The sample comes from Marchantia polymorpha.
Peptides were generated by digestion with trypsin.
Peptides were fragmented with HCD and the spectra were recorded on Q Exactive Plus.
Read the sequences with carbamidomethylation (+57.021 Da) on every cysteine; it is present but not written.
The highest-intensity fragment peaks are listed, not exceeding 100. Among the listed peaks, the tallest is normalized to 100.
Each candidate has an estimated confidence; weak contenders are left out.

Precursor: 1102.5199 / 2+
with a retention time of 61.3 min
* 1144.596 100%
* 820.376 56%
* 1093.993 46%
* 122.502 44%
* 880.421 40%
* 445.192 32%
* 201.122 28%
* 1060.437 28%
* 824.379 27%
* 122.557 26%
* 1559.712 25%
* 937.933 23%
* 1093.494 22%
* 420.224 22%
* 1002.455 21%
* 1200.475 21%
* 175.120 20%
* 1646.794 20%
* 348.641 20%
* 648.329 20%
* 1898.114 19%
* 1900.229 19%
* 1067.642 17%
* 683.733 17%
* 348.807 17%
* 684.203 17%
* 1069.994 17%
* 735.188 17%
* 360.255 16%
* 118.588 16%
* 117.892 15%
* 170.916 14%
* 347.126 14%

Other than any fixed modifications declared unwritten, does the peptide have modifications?
None.

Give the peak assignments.
175.12: y1; 420.22: y4; 648.33: y6; 820.38: y8; 1144.60: y11; 1559.71: y15; 880.42: y17^2; 937.93: y18^2; 1002.46: y19^2; 201.12: b2; 445.19: b4; 1060.44: b10; 1093.49: prec-H2O^2; 1093.99: prec-NH3^2

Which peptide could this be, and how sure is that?
1. SLEDLSGENDPVKGDEVTSGR [0.99]

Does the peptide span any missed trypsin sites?
Missed cleavages: 1; C-terminal to K13.